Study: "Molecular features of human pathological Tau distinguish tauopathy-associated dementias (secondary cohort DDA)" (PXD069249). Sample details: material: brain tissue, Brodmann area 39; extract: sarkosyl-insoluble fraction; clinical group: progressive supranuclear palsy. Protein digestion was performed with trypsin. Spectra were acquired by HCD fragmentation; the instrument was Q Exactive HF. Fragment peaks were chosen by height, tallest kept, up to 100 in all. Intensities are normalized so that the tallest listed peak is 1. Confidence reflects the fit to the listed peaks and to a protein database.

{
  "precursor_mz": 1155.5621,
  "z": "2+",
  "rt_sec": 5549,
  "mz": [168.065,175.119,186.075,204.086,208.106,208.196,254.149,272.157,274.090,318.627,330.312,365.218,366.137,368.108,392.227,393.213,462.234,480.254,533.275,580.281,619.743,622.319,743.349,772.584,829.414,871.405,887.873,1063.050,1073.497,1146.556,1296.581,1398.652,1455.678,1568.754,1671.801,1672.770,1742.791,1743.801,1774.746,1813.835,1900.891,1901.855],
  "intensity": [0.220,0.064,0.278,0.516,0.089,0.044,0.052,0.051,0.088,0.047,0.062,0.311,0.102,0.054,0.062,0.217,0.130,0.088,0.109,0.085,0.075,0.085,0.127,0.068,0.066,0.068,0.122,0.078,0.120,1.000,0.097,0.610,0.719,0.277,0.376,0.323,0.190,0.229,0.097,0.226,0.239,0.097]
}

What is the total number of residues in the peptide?
Residues: 22.

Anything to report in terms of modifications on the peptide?
No, nothing to report.

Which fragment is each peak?
175.12 = y1 | 580.28 = y5 | 743.35 = y6 | 871.41 = y7 | 1073.50 = y9 | 1398.65 = y12 | 1455.68 = y13 | 1568.75 = y14 | 1671.80 = y15 | 1742.79 = y16 | 1813.84 = y17 | 1900.89 = y18 | 208.11 = b2-H2O | 392.23 = b4-H2O | 393.21 = b4-NH3 | 480.25 = b5-NH3 | 622.32 = b7-NH3 | 1146.56 = precursor-H2O 2+ | 254.15 = int. ALS-H2O | 272.16 = int. ALS | 1743.80 = y16 iso1

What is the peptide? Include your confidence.
QPALSAACLGPEVTTQYGGQYR - confident

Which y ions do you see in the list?
y1, y5, y6, y7, y9, y12, y13, y14, y15, y16, y17 and y18.

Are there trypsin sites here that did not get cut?
It has none.